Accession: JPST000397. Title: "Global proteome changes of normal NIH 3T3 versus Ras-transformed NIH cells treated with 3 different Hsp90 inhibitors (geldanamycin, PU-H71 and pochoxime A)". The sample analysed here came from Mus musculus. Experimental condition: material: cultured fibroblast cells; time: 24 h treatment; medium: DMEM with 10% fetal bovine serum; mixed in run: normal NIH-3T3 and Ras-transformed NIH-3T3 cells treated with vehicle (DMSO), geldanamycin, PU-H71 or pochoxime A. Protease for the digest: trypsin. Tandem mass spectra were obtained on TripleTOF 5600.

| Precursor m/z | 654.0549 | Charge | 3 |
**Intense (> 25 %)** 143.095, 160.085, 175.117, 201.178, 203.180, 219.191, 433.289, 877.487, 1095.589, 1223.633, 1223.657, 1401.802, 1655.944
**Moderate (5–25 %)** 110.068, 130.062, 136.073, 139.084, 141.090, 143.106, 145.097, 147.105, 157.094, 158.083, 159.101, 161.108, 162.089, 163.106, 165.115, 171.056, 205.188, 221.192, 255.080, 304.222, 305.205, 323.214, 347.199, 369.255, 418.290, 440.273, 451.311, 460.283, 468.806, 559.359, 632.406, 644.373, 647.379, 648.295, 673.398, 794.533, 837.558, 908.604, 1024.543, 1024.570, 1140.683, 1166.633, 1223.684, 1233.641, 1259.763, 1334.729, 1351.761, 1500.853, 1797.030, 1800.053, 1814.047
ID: (+304.21)-K(+304.21)GAAFGFNVIATR, probability 99%
Modifications: an iTRAQ 8-plex tag on the N-terminus and an iTRAQ 8-plex tag on K1; Calculated mass: 1959.1515 Da; Matched intensity: 30%; Cleavages seen: 11 of 12; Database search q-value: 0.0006; Protein: Proteasome adapter and scaffold protein ECM29 (Ecpas, Q6PDI5); Observed mass: 1959.143 Da
Fragment ions:
y1: 175.12
y3: 347.20
b1^2: 369.26
b3^2: 433.29
y4: 460.28
b4^2: 468.81
y5: 559.36
y6: 673.40
b2: 794.53
y8: 877.49
y9: 1024.57
y10: 1095.59
b6: 1140.68
y11: 1166.63
y12: 1223.66
b8: 1401.80
b9: 1500.85